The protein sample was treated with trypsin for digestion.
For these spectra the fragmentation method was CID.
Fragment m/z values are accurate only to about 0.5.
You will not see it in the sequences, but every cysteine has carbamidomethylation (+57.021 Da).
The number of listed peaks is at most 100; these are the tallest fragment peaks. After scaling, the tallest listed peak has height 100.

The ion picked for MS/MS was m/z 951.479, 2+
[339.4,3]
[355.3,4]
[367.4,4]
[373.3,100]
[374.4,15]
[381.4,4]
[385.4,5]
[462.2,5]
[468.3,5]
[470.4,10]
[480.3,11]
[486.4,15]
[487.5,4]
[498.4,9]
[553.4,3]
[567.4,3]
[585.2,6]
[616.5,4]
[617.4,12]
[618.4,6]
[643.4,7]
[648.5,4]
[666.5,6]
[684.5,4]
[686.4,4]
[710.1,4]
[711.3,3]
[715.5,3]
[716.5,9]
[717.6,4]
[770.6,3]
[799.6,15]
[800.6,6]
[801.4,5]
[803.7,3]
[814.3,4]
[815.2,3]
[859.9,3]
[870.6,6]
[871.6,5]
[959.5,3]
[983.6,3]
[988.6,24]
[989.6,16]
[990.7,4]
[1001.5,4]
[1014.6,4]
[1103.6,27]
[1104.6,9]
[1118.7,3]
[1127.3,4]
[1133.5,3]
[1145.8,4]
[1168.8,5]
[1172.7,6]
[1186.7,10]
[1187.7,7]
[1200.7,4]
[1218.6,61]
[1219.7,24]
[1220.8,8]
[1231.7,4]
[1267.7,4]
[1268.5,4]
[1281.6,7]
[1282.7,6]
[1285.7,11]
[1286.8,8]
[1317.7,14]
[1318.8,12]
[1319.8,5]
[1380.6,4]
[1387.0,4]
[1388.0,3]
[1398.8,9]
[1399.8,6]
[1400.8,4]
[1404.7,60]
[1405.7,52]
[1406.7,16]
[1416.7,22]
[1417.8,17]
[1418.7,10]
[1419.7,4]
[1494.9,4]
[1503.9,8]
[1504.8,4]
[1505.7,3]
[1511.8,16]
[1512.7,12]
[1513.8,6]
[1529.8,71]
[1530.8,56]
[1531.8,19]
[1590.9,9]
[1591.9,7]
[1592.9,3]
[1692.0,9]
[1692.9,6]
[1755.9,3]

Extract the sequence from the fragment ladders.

The precursor m/z of 951.479 at charge 2+ translates to a neutral mass of 1900.943 Da.

Reading from the C-terminal end, the y series starts at water plus a proton (19.018):
y ion 373.3: +354.3 = an open gap
y ion 486.4: +113.1 = L/I
y ion 617.4: +131.0 = M
y ion 716.5: +99.1 = V
y ion 988.6: +272.1 = an open gap
y ion 1103.6: +115.0 = D
y ion 1218.6: +115.0 = D
y ion 1317.7: +99.1 = V
y ion 1404.7: +87.0 = S
y ion 1503.9: +99.2 = V
y ion 1590.9: +87.0 = S
y ion 1692.0: +101.1 = T
Intact peptide (MH+) less the final y ion: 210.0 = perhaps L/I + P (order unknown)

Reading the b ions from the N-terminus, with a proton (1.007) as the start:
b ion 498.4: +497.4 = an open gap
b ion 684.5: +186.1 = perhaps W, or A + D, or E + G, or S + V (order unknown)
b ion 799.6: +115.1 = D
b ion 1001.5: +201.9 = perhaps A + M, or D + S, or T + T (order unknown)
b ion 1186.7: +185.2 = perhaps A + N, or G + K/Q (order unknown)
b ion 1285.7: +99.0 = V
b ion 1416.7: +131.0 = M
b ion 1529.8: +113.1 = L/I
b ion 1755.9: +226.1 = perhaps E + P, or L/I + L/I (order unknown)
Step from the final b ion to the whole peptide (MH+ - H2O): 128.0 = K/Q

From b 1001.5, y 988.6 and the neutral mass: 87.1 = S

These steps get as far as {210.0}TSVSVDDS{185.2}VML{226.1}(K/Q), leaving the gaps open. I and L are not distinguished.

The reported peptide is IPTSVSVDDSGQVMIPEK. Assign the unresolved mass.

Gap 210.0 -> IP (210.137)
Gap 185.2 -> GQ (185.080)
Gap 226.1 -> PE (226.095)
Whole peptide: calculated 1900.945 Da, measured 1900.943.

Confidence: 0.99
Marked peaks: 355.3 [y3-H2O+], 373.3 [y3+], 374.4 [y3+ M+1], 381.4 [b4-H2O+], 468.3 [y4-H2O+], 470.4 [a5+], 480.3 [b5-H2O+], 486.4 [y4+], 487.5 [y4+ M+1], 498.4 [b5+], 567.4 [b6-H2O+], 617.4 [y5+], 618.4 [y5+ M+1], 666.5 [b7-H2O+], 684.5 [b7+], 716.5 [y6+], 717.6 [y6+ M+1], 799.6 [b8+], 800.6 [b8+ M+1], 983.6 [b10-H2O+], 988.6 [y9+], 989.6 [y9+ M+1], 1001.5 [b10+], 1103.6 [y10+], 1104.6 [y10+ M+1], 1186.7 [b12+], 1187.7 [b12+ M+1], 1200.7 [y11-H2O+], 1218.6 [y11+], 1219.7 [y11+ M+1], 1267.7 [b13-H2O+], 1268.5 [b13-H2O+ M+1], 1285.7 [b13+], 1286.8 [b13+ M+1], 1317.7 [y12+], 1318.8 [y12+ M+1], 1398.8 [b14-H2O+], 1404.7 [y13+], 1405.7 [y13+ M+1], 1416.7 [b14+], 1417.8 [b14+ M+1], 1503.9 [y14+], 1504.8 [y14+ M+1], 1511.8 [b15-H2O+], 1529.8 [b15+], 1530.8 [b15+ M+1], 1590.9 [y15+], 1591.9 [y15+ M+1], 1692.0 [y16+], 1692.9 [y16+ M+1], 1755.9 [b17+]